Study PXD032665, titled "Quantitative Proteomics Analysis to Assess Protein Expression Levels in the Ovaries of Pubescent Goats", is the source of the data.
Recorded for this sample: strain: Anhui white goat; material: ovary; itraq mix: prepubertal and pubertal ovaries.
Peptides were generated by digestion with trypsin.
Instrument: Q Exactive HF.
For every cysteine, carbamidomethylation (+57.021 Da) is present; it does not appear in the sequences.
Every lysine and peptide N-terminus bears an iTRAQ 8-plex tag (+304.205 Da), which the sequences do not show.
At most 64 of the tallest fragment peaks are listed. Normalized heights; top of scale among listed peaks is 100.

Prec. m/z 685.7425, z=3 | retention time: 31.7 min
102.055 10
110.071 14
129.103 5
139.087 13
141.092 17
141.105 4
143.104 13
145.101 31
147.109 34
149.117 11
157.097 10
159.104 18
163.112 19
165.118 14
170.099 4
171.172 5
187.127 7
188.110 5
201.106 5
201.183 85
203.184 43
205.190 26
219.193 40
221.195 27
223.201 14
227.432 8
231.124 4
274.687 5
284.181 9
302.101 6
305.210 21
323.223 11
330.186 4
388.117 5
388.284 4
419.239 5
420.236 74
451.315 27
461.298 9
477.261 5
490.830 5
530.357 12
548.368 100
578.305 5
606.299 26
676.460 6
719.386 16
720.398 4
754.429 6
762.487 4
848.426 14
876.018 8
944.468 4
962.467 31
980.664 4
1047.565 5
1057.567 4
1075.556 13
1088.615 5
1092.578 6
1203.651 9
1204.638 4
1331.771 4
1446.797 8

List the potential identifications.
N[Deamidated]GELENIKPK
How sure: high

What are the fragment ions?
{"y_1": 451.315, "y_2": 548.368, "y_2^2": 274.687, "y_3": 980.664, "y_3^2": 490.830, "b_1": 420.236, "b_2": 477.261, "b_3": 606.299, "b_4": 719.386, "b_5": 848.426, "b_6": 962.467, "b_7": 1075.556, "b_8^2": 754.429, "y_2-H2O": 530.357, "b_6-H2O": 944.468, "a_3": 578.305, "E immonium": 102.055, "cleaved tag": 305.210}

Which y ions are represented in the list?
y1, y2 and y3.

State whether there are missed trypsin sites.
Zero.

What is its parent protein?
Platelet-activating factor acetylhydrolase IB subunit alpha2 (PAFAH1B2, A0A452EKP2), residues 87 to 96.

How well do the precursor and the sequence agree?
Compared with the calculated m/z (685.7453), the error amounts to -4.0 ppm.